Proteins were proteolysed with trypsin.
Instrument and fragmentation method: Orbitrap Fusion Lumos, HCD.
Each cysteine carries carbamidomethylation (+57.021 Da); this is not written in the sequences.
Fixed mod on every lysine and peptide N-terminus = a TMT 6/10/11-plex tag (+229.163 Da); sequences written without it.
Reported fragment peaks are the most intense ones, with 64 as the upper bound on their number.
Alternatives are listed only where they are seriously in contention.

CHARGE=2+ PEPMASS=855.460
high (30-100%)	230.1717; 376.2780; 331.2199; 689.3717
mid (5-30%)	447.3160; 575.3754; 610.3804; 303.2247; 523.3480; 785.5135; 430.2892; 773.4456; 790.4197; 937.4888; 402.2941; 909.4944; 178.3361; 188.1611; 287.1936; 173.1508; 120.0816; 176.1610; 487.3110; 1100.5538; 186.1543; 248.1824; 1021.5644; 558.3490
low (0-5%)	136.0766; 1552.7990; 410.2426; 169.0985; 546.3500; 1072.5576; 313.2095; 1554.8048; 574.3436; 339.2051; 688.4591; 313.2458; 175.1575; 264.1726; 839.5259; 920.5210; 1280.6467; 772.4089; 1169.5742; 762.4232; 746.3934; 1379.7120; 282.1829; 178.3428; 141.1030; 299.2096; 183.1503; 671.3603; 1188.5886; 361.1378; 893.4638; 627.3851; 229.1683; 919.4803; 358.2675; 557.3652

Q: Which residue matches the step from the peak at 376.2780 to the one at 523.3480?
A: Between the peaks lies a gap of 147.0700, matching phenylalanine (F), for which the residue mass is 147.0684.

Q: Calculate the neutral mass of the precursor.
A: Take the m/z, subtract 1.00728, multiply what remains by 2, and you get 1708.905 Da.

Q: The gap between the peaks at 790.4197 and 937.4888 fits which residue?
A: The step is 147.0691; phenylalanine (F) has residue mass 147.0684 and matches it.

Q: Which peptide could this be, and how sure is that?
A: TVGSDTFYSFK
P(correct): 99%

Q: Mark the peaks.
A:
120.0816 → immonium F
136.0766 → immonium Y
230.1717 → whole tag
303.2247 → a1
331.2199 → b1
358.2675 → y1-18
361.1378 → internal-GSDT
376.2780 → y1
402.2941 → a2
430.2892 → b2
487.3110 → b3
523.3480 → y2
546.3500 → a4
574.3436 → b4
610.3804 → y3
671.3603 → b5-18
689.3717 → b5
762.4232 → a6
772.4089 → b6-18
773.4456 → y4
790.4197 → b6
909.4944 → a7
919.4803 → b7-18
920.5210 → y5
937.4888 → b7
1021.5644 → y6
1072.5576 → a8
1100.5538 → b8
1169.5742 → b9-18
1280.6467 → y9
1379.7120 → y10

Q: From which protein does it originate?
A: Kininogen-1 (KNG1, P01042, Homo sapiens), residues 65 to 75.

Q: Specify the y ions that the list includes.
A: y1, y2, y3, y4, y5, y6, y9 and y10.

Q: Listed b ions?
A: b1, b2, b3, b4, b5, b6, b7 and b8.

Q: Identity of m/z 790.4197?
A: The ion observed at m/z 790.4197 is b6. It represents the first 6 residues (TVGSDT), charge 1+.